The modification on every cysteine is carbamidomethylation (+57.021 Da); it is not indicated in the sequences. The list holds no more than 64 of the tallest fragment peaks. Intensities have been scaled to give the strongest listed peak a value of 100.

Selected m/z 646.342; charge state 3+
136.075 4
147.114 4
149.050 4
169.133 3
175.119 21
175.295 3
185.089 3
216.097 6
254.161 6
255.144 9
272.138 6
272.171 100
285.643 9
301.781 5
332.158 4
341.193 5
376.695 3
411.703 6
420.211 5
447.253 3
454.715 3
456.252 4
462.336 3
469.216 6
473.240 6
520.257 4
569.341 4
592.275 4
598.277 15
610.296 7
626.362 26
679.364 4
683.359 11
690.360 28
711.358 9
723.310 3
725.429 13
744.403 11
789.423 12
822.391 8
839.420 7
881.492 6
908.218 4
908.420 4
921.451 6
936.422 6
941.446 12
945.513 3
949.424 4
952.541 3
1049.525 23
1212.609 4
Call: IGLHSGPCVAGVVGLTM[Oxidation]PR (99%)
Molecular formula: C83H141N25O24S2; Calculated mass: 1936.0023 Da; Backbone bonds with an ion: 9 of 18; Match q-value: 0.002
Matched peaks: 175.12 y1 | 254.16 y2-H2O | 255.14 y2-NH3 | 272.17 y2 | 411.70 b8++ | 520.26 y4 | 569.34 y5-CH4SO | 626.36 y6-CH4SO | 690.36 y6 | 725.43 y7-CH4SO | 789.42 y7 | 822.39 b8 | 921.45 b9 | 945.51 y9 | 1049.53 b11

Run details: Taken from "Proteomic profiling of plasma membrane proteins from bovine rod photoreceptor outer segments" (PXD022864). The study's record names Bos taurus and Mus musculus. Sample details: material: retina serial section; section number: 1. Digested with trypsin. Peptides were fragmented with HCD and the spectra were recorded on Q Exactive HF.